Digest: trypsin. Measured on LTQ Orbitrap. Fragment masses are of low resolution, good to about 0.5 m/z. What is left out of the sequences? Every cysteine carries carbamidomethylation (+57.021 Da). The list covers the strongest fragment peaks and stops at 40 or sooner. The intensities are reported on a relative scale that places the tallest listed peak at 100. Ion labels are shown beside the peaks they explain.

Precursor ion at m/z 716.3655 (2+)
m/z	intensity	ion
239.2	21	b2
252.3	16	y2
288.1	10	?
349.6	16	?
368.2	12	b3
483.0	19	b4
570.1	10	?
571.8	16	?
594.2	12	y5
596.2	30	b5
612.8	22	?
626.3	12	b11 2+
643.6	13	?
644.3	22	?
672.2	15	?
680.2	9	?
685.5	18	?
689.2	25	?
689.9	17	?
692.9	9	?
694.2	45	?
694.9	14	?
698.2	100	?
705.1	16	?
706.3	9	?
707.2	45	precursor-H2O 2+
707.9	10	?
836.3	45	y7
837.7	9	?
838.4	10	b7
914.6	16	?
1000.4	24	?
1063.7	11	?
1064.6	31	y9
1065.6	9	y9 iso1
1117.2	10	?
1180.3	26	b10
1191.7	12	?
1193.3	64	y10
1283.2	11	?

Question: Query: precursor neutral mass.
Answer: 1430.716 Da, where the mass equals 2 times (m/z − 1.00728).

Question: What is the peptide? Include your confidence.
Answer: THEDILENLDAR(+6.02) (99%)